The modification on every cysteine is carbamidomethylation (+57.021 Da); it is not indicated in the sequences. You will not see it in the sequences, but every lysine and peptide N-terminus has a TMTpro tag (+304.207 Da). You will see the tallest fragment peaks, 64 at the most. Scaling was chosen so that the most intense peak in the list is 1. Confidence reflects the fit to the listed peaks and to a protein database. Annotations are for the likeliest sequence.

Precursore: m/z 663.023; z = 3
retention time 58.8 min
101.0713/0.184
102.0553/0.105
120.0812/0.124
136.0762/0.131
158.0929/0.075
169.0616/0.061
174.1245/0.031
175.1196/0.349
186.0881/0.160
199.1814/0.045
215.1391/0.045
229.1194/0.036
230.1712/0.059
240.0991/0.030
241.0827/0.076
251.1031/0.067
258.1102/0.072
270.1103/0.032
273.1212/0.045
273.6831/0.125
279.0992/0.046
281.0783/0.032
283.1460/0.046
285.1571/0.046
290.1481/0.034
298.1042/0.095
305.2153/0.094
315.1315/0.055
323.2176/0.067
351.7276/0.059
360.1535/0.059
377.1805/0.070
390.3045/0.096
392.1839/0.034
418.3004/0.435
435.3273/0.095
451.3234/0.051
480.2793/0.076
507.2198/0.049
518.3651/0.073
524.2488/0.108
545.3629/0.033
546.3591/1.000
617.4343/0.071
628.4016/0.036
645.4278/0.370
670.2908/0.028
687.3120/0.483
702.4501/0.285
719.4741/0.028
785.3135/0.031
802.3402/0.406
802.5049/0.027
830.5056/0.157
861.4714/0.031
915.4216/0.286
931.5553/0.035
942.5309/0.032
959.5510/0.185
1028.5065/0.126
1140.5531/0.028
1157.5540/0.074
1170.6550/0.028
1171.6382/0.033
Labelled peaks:
175.12: y1
290.15: y2
377.18: y3
524.25: y4
687.31: y5
802.34: y6
915.42: y7
1028.51: y8
1157.55: y9
418.30: b1
546.36: b2
645.43: b3
702.45: b4
830.51: b5
959.55: b6
158.09: y1-17
273.12: y2-17
360.15: y3-17
507.22: y4-17
670.29: y5-17
785.31: y6-17
628.40: b3-17
942.53: b6-17
390.30: a1
518.37: a2
617.43: a3
931.56: a6
186.09: int GQ
229.12: int ID
240.10: int QE-18
251.10: int DY-28
258.11: int QE
279.10: int DY
285.16: int QVG
315.13: int GQE
392.18: int IDY
101.07: imm. Q
102.06: imm. E
120.08: imm. F
136.08: imm. Y
305.22: intact tag
Rank 1: LQVGQELIDYFSDR
Estimated confidence: very strong, 99%
Lower-ranked matches: none in contention
Calculated mass: 1986.0383 Da
Matched intensity: 84%
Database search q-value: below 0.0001
Source protein: CLIP-associating protein 1 (Clasp1, Q80TV8)
Residues: 21-34
Protein's organism: Mus musculus
Precursor neutral mass: 1986.047 Da
Order not shown by the fragments: none

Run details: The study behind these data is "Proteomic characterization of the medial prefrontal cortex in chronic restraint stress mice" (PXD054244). The analysed material came from Mus musculus. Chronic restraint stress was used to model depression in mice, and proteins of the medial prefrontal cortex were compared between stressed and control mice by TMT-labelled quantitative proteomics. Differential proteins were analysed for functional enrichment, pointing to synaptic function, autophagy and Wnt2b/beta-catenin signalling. The sample: material: medial prefrontal cortex. The digestion used trypsin. The instrument in this experiment was Orbitrap Fusion Lumos.